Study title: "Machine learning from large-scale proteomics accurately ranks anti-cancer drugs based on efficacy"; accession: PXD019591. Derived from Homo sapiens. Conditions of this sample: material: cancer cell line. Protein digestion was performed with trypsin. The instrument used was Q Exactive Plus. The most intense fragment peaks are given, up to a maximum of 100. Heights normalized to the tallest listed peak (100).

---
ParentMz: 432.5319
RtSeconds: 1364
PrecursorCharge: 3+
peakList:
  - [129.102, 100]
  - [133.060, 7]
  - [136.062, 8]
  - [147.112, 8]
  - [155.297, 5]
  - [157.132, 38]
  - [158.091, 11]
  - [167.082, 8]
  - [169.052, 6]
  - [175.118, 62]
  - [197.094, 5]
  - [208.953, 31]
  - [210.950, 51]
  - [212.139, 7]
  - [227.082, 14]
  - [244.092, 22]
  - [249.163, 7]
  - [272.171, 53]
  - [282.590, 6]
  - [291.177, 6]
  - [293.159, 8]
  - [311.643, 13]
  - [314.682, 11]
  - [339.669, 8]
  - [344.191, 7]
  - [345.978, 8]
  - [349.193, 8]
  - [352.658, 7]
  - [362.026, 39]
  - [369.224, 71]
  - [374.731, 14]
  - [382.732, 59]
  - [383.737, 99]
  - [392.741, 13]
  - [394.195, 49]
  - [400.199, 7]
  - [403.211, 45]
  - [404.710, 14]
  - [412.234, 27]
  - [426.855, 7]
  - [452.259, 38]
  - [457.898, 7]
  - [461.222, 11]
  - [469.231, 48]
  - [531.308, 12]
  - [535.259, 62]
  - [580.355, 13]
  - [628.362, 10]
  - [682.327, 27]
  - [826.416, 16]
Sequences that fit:
1) KDQES[Phospho]PKMPR [firm, 99%]
Chemical formula: C50H87N16O20PS
Bonds covered: 5 of 9
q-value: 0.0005
Taxon: Homo sapiens
Observed mass: 1294.574 Da
Explained peaks: y1-NH3 = 158.091; y1 = 175.118; y2 = 272.171; y5^2 = 314.682; a3 = 344.191; y6-H3PO4^2 = 349.193; y3 = 403.211; precursor-NH3^3 = 426.855; y4 = 531.308; y9-H3PO4^2 = 535.259; y5 = 628.362; y7-H3PO4 = 826.416